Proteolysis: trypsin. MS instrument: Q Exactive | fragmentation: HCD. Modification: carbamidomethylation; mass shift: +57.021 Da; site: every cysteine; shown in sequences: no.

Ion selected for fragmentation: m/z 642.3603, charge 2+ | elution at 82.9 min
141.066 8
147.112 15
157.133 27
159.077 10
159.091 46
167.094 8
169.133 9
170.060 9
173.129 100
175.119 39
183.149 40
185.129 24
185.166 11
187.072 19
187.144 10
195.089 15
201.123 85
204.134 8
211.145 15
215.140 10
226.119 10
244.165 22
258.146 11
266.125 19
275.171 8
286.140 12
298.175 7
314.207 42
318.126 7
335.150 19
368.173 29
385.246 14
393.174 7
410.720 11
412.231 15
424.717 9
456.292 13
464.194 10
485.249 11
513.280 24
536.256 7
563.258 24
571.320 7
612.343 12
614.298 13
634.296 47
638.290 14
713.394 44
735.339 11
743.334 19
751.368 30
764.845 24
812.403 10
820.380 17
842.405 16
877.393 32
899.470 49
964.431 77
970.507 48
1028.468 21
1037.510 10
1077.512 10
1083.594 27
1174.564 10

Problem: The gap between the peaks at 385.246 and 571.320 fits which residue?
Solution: They sit 186.074 apart, and that matches tryptophan (W) (residue mass 186.079).

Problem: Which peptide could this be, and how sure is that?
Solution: SILAWTVTHQK
Confidence in the match: 0.99

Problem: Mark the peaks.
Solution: 147.112: y1; 159.091: imm(W); 173.129: a2; 201.123: b2; 258.146: y2-NH3; 275.171: y2; 314.207: b3; 385.246: b4; 412.231: y3; 513.280: y4; 571.320: b5; 612.343: y5; 713.394: y6; 899.470: y7; 970.507: y8; 1083.594: y9

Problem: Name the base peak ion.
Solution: That peak, m/z 173.129, is a2: the first 2 residues (SI), charge 1+, minus CO.

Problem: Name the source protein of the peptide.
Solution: Alpha-galactosidase (Gla, A0ABK0LNX9), residues 243 to 253.

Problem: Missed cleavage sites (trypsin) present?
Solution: None were missed.